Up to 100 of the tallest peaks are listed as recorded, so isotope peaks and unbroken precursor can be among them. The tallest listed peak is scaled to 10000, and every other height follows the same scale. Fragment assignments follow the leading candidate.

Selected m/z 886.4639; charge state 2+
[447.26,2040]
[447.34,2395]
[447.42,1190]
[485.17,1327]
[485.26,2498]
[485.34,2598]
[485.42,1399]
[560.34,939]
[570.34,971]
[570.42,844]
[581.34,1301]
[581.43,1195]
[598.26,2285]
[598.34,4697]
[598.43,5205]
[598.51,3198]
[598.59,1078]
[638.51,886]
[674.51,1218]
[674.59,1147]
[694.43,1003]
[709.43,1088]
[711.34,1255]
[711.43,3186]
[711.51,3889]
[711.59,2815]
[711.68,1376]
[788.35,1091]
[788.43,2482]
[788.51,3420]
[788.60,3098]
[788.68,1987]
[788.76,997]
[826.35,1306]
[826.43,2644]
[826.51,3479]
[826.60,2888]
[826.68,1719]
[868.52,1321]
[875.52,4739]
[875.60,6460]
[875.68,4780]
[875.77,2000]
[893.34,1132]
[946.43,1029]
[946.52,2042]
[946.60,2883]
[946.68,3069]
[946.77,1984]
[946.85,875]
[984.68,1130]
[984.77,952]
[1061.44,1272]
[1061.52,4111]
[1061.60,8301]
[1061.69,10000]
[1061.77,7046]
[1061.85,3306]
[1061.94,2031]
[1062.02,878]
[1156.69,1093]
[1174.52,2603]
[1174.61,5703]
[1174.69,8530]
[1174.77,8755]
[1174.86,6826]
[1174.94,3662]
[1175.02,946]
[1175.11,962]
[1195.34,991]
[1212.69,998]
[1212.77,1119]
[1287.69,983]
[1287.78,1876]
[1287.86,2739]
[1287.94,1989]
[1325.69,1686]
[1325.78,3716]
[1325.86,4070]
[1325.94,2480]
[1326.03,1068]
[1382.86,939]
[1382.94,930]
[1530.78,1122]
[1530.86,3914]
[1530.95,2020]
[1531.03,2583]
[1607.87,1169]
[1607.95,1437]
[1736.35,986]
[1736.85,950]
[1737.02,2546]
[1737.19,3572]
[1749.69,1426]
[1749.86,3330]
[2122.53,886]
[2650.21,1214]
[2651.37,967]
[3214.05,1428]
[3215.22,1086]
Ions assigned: {"447.34": "y5", "560.34": "y6", "674.51": "y7", "788.51": "y8", "875.60": "y9", "946.68": "y10", "1061.69": "y11", "1174.77": "y12", "1287.86": "y13", "1530.86": "y15", "485.34": "b4", "598.43": "b5", "711.51": "b6", "826.51": "b7", "984.68": "b9", "1212.77": "b11", "1325.86": "b12", "1382.86": "b13", "1156.69": "y12-H2O", "581.34": "b5-NH3", "694.43": "b6-NH3", "1607.95": "b16-H2O", "570.34": "a5"}
Proposed peptide: (cam)-LANEIIDASNNIGGSVK 0.35

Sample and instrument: Species in the dataset: Mycoplasmoides genitalium G37 and Mycoplasma mycoides subsp. capri str. GM12. Sample conditions: strain: JCVI-Syn3A; material: membrane-enriched cell fraction; genotype: synthetic minimal genome; medium: SP4 medium with 3 mg/mL maltose; time: stationary phase; extract: trypsin/Lys-C digest, C18 cleanup. Digested with trypsin. Which instrument? LTQ Orbitrap Velos Pro. Fragments were measured at unit resolution, so match them within 0.5 m/z.